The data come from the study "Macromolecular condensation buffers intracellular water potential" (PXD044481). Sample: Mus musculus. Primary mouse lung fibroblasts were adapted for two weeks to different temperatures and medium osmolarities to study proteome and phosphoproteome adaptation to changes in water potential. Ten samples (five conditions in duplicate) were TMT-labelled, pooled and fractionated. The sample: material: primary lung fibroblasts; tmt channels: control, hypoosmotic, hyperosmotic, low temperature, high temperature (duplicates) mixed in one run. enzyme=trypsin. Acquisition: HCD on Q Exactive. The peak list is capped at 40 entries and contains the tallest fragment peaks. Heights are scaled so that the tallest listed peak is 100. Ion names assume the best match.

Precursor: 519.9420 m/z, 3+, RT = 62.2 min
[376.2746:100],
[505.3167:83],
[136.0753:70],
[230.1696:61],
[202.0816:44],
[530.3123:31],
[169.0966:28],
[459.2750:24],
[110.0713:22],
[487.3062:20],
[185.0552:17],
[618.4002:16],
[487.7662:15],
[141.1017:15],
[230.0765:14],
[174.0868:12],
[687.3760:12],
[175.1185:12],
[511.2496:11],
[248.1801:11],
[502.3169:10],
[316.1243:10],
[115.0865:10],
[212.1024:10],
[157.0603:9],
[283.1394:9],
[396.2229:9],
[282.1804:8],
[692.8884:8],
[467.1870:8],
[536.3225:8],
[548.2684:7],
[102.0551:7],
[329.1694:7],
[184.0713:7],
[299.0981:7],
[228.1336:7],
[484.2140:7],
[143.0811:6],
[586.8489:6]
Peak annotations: 102.0551 [imm. E] | 141.1017 [internal PA-CO] | 169.0966 [internal PA] | 174.0868 [a2] | 184.0713 [b2-H2O] | 185.0552 [b2-NH3] | 202.0816 [b2] | 212.1024 [internal NP] | 228.1336 [internal LN] | 230.0765 [internal ND] | 230.1696 [intact tag] | 282.1804 [internal PAL] | 283.1394 [internal NPA] | 299.0981 [b3-NH3] | 316.1243 [b3] | 376.2746 [y1] | 396.2229 [internal NPAL] | 467.1870 [b5-NH3] | 484.2140 [b5] | 487.3062 [y2-H2O] | 505.3167 [y2] | 511.2496 [internal PALND] | 618.4002 [y3]
Putative IDs:
1. NSNPALNDNLEK[TMT6plex]: very high, 99%
Modified residues: a TMT 6/10/11-plex tag on K12 | Error: +2.8 ppm | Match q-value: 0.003 | Source protein: Chloride intracellular channel protein 1 (Clic1, Q9Z1Q5) | Observed mass: 1556.804 Da | Order taken from the database: N1-S2, P4-A5, L6-N9